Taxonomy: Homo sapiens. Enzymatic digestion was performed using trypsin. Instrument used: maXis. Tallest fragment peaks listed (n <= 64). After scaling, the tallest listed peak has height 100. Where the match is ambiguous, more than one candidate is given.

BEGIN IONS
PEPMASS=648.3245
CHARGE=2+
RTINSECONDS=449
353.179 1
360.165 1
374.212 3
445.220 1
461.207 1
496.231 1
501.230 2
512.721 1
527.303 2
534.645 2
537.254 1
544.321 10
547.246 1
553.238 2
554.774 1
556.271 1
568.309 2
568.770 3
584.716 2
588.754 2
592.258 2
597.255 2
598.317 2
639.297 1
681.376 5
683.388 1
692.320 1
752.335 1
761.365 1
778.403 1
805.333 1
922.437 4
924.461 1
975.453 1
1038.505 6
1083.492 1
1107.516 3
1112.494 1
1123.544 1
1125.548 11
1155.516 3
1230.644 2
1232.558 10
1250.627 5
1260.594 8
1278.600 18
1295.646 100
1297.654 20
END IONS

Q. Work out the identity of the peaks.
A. 374.212: y_3, 544.321: y_5, 681.376: y_6, 924.461: y_8, 1038.505: y_9, 1125.548: y_10, 501.230: b_4, 752.335: b_6, 922.437: b_8, 527.303: y_5-NH3, 778.403: y_7-NH3, 1107.516: y_10-H2O, 597.255: b_5-H2O, 975.453: b_9-H2O, 1295.646: precursor

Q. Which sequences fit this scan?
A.
  [+57.0215]-LSNENHGIAQR, probable

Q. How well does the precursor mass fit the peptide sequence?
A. -2.6 ppm, based on a calculated m/z of 648.3262.

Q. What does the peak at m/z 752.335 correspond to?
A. The signal at m/z 752.335 is annotated b_6: the first 6 residues (LSNENH), charge 1+.